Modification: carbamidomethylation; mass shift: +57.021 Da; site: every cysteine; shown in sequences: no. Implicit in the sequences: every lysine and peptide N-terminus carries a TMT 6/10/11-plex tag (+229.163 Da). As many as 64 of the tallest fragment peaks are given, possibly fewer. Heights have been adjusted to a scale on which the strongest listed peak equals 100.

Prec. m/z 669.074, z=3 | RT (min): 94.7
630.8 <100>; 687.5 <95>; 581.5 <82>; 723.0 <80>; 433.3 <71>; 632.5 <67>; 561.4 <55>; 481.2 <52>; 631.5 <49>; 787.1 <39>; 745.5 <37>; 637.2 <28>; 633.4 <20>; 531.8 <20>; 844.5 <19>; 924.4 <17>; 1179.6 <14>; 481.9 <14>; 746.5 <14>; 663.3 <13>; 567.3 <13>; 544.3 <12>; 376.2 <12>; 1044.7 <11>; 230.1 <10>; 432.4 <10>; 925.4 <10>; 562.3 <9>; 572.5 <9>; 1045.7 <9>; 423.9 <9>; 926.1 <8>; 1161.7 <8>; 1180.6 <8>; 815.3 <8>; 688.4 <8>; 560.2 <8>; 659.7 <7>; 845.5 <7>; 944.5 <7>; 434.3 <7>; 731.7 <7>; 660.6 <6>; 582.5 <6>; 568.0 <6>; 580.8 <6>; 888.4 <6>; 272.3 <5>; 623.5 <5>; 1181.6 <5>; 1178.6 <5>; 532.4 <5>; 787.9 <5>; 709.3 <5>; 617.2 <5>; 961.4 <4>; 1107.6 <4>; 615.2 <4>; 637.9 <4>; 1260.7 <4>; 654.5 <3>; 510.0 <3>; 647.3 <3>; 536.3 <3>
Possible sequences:
1) KMQDTVVLAQGK [99%]
Formula: C80[13C]12H160N19[15N]3O24S; Monoisotopic mass: 2004.2010 Da; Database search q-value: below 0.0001; From protein: Liprin-beta-1 (PPFIBP1, Q86W92); Position in protein: 338-349; Organism: Homo sapiens; Observed mass: 2004.200 Da; Order not shown by the fragments: K1-Q3
Annotation:
630.8 <100> "b7++"; 687.5 <95> "b8++"; 581.5 <82> "b6++"; 723.0 <80> "b9++"; 433.3 <71> "y2"; 632.5 <67> "y4"; 561.4 <55> "y3"; 481.2 <52> "b4++"; 631.5 <49> "?"; 787.1 <39> "b10++"; 745.5 <37> "y5"; 637.2 <28> "?"; 633.4 <20> "y4 M+1"; 531.8 <20> "b5++"; 844.5 <19> "y6"; 924.4 <17> "?"; 1179.6 <14> "?"; 481.9 <14> "?"; 746.5 <14> "y5 M+1"; 663.3 <13> "p-H2O+++"; 567.3 <13> "?"; 544.3 <12> "y3-NH3"; 376.2 <12> "y1"; 1044.7 <11> "y8"; 230.1 <10> "?"; 432.4 <10> "?"; 925.4 <10> "?"; 562.3 <9> "y3 M+1"; 572.5 <9> "b6-H2O++"; 1045.7 <9> "y8 M+1"; 423.9 <9> "b3++"; 926.1 <8> "?"; 1161.7 <8> "b6"; 1180.6 <8> "?"; 815.3 <8> "?"; 688.4 <8> "?"; 560.2 <8> "?"; 659.7 <7> "?"; 845.5 <7> "y6 M+1"; 944.5 <7> "b4-NH3"; 434.3 <7> "y2 M+1"; 731.7 <7> "?"; 660.6 <6> "?"; 582.5 <6> "?"; 568.0 <6> "?"; 580.8 <6> "?"; 888.4 <6> "?"; 272.3 <5> "?"; 623.5 <5> "?"; 1181.6 <5> "?"; 1178.6 <5> "?"; 532.4 <5> "?"; 787.9 <5> "?"; 709.3 <5> "?"; 617.2 <5> "?"; 961.4 <4> "b4"; 1107.6 <4> "?"; 615.2 <4> "?"; 637.9 <4> "?"; 1260.7 <4> "b7"; 654.5 <3> "?"; 510.0 <3> "?"; 647.3 <3> "?"; 536.3 <3> "?"

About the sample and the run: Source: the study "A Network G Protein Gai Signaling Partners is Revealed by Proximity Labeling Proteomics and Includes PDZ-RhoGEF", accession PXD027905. The sample analysed here came from Homo sapiens. Digestion protease: trypsin. Instrument and fragmentation method: Orbitrap Fusion, CID. Fragment m/z values are accurate only to about 0.5.